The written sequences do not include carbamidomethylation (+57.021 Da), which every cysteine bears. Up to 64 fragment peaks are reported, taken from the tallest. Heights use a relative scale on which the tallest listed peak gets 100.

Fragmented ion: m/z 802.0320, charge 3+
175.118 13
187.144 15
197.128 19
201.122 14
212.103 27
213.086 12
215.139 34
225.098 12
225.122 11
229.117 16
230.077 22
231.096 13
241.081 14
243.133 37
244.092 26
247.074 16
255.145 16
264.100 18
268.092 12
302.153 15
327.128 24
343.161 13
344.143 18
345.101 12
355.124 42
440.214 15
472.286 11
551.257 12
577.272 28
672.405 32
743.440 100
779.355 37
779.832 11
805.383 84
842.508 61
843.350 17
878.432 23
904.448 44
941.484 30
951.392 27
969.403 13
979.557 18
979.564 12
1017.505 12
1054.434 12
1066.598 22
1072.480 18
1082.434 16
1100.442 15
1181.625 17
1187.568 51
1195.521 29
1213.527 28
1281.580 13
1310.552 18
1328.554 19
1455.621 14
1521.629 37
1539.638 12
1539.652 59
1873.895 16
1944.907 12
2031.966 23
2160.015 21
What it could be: {"EENLSMHQMLDQTLLELN(+0.98)NM": "85%"}
Mods: deamidation on N18
Chemical formula: C99H162N26O37S3
Calculated mass: 2403.0756 Da
Taxon: Rattus norvegicus
Neutral mass: 2403.074 Da
Fragment assignments:
- 264.100: y2
- 969.403: b8
- 1100.442: b9
- 1213.527: b10
- 1328.554: b11
- 247.074: y2-NH3
- 241.081: b2-H2O
- 355.124: b3-H2O
- 951.392: b8-H2O
- 1082.434: b9-H2O
- 1195.521: b10-H2O
- 1310.552: b11-H2O
- 1539.652: b13-H2O
- 231.096: a2
- 343.161: int. LN(+0.98)N

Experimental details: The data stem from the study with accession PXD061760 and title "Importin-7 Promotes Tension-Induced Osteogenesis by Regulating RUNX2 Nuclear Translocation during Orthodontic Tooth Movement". The sample was sourced from Rattus norvegicus. The sample: material: bone marrow mesenchymal stem cells (lysate); pull-down: IgG control; extract: immunoprecipitate. Digest: trypsin. Acquisition was done on Q Exactive. Fragment peaks have been charge-reduced to 1+ wherever their charge could be determined.